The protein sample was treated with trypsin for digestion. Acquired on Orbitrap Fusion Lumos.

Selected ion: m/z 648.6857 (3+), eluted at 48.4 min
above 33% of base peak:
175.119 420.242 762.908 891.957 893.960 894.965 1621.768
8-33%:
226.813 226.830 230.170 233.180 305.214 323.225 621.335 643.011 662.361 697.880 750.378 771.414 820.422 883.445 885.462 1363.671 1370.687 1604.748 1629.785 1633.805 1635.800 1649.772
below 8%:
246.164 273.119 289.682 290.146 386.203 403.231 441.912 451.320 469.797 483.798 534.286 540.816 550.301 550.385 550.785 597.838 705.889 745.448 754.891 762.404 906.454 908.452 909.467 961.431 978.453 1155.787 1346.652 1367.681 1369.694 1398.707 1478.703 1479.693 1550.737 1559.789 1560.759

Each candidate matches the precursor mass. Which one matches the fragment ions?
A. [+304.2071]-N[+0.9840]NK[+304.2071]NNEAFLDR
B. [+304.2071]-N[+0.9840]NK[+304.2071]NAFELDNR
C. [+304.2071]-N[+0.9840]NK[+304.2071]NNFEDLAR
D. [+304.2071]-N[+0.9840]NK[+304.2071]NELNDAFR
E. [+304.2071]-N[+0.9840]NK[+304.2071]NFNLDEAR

A, peptide [+304.2071]-N[+0.9840]NK[+304.2071]NNEAFLDR.

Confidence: 98%
Matched peaks: 762.908 y_10²⁺, 420.242 b_1, 175.119 y_1, 621.335 y_5, 697.880 b_7²⁺, 885.462 b_10²⁺, 771.414 b_8²⁺, 662.361 b_6²⁺, 305.214 tag ion, 643.011 p-NH3³⁺, 750.378 y_6, 273.119 y_2-NH3, 597.838 b_5²⁺, 290.146 y_2, 540.816 b_4²⁺, 550.301 y_4, 386.203 y_3-NH3, 534.286 b_2, 403.231 y_3, 762.404 b_8-H2O²⁺, 705.889 y_9²⁺, 961.431 y_8-NH3, 483.798 b_3²⁺